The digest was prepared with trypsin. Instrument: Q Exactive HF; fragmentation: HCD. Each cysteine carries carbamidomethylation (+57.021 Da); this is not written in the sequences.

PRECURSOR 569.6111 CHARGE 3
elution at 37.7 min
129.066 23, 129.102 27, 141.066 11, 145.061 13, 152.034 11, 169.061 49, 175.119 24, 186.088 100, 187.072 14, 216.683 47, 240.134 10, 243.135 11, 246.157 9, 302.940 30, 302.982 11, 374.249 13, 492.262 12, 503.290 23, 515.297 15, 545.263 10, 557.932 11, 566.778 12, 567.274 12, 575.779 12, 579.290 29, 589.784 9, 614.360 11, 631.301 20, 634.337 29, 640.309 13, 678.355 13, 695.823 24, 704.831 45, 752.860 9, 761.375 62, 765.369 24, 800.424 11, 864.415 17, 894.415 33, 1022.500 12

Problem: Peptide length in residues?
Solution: Its length is 14 residues.

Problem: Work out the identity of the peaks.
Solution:
m/z 175.119: y1
m/z 246.157: y2
m/z 374.249: y3
m/z 503.290: y4
m/z 634.337: y5
m/z 765.369: y6
m/z 894.415: y7
m/z 1022.500: y8
m/z 575.779: y9(2+)
m/z 640.309: y10(2+)
m/z 704.831: y11(2+)
m/z 761.375: y12(2+)
m/z 186.088: b2
m/z 566.778: y9-H2O(2+)
m/z 567.274: y9-NH3(2+)
m/z 631.301: y10-H2O(2+)
m/z 695.823: y11-H2O(2+)
m/z 752.860: y12-NH3(2+)
m/z 169.061: b2-NH3
m/z 243.135: internal IE

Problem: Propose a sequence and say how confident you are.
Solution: GQIEEQKEMMEKAR (confident, 99%)

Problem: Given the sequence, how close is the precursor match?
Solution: The mass error is -0.7 ppm, as the calculated m/z is 569.6115.

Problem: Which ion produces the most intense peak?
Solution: That peak, m/z 186.088, is b2: the first 2 residues (GQ), charge 1+.

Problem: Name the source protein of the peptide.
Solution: Pre-mRNA-processing factor 6 (PRPF6, O94906), residues 716 to 729.

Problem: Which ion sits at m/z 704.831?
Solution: The peak at m/z 704.831 is assigned to y11(2+), which represents the last 11 residues (EEQKEMMEKAR), charge 2+.